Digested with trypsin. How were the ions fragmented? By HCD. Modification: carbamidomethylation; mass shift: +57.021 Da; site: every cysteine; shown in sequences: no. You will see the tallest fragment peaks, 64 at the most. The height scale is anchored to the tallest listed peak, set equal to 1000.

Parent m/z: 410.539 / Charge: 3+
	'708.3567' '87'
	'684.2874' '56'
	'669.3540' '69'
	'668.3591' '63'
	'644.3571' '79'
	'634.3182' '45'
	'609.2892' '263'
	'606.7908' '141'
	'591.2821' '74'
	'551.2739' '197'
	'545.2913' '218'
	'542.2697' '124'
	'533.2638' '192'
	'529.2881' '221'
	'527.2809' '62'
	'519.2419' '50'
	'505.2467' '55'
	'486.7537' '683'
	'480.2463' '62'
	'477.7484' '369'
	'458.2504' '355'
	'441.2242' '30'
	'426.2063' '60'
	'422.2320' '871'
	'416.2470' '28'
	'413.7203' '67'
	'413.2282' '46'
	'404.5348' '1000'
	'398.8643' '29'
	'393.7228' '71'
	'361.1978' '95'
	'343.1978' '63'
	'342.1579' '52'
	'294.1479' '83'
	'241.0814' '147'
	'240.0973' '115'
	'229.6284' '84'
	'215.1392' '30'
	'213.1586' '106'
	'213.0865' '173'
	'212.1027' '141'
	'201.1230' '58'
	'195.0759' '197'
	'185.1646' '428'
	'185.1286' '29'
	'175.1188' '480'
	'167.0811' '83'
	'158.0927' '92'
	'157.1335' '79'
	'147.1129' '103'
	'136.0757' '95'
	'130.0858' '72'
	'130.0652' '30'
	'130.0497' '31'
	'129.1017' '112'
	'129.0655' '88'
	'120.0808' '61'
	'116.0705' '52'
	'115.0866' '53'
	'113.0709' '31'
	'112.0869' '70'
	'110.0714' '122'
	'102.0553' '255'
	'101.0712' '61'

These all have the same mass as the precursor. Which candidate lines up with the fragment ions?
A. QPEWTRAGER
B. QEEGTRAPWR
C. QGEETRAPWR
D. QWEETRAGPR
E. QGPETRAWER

Select B (QEEGTRAPWR). Matched b and y fragment ions: 2 for A, 10 for B, 8 for C, 2 for D and 2 for E.

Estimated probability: 0.99
Peak labels:
mz,ion
404.53,precursor-H2O(3+)
422.23,y_7(2+)
486.75,y_8(2+)
175.12,y_1
477.75,y_8-H2O(2+)
458.25,y_3
102.06,imm E
529.29,y_4
551.27,y_9(2+)
241.08,b_2-NH3
542.27,y_9-H2O(2+)
240.10,b_2-H2O
361.20,y_2
158.09,y_1-NH3
229.63,y_3(2+)
393.72,y_6(2+)
112.09,imm R-NH3
413.72,y_7-NH3(2+)
343.20,y_5(2+)
668.36,y_5-NH3
101.07,a_1
426.21,b_8-H2O(2+)
684.29,b_6-NH3
342.16,b_6-H2O(2+)
519.24,b_9-H2O(2+)
413.23,y_7-H2O(2+)
441.22,y_3-NH3